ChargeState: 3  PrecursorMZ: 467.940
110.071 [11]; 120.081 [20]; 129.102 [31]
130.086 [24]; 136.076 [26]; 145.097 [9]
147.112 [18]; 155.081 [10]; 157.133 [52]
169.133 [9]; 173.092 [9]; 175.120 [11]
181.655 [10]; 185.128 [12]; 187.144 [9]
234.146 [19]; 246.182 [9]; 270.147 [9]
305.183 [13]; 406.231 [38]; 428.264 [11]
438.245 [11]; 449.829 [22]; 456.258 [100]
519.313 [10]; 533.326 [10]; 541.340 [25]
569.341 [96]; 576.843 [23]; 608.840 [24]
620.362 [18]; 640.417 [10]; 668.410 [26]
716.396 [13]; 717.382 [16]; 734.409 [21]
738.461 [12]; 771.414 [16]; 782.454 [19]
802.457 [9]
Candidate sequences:
#1 VRAEIVNTLTASK (0.99)
Modified residues: none; Theoretical neutral mass: 1400.7987 Da; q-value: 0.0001; Precursor neutral mass: 1400.798 Da
Fragment assignments:
y1: 147.112
y2: 234.146
y3: 305.183
y4: 406.231
y5: 519.313
y6: 620.362
y7: 734.409
b4: 456.258
b5: 569.341
b6: 668.410
b7: 782.454
y1-H2O: 129.102
y1-NH3: 130.086
y7-H2O: 716.396
y7-NH3: 717.382
b2-NH3^2: 120.081
b4-H2O: 438.245
a4: 428.264
a6: 640.417
internal TA-CO: 145.097
internal TA-H2O: 155.081
internal TA: 173.092

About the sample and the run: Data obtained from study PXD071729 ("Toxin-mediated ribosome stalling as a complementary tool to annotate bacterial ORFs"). This sample is of Mycobacterium tuberculosis H37Rv origin. The study uses induction of the ribosome-stalling toxin VapC4 in Mycobacterium tuberculosis to find newly synthesized proteins and help annotate open reading frames. A vapC4 expression plasmid was induced (or not) with anhydrotetracycline in a parental strain and a vapBC4 deletion strain, and nascent proteins were labelled and enriched. The protease here was trypsin. Instrument of acquisition: Orbitrap Eclipse.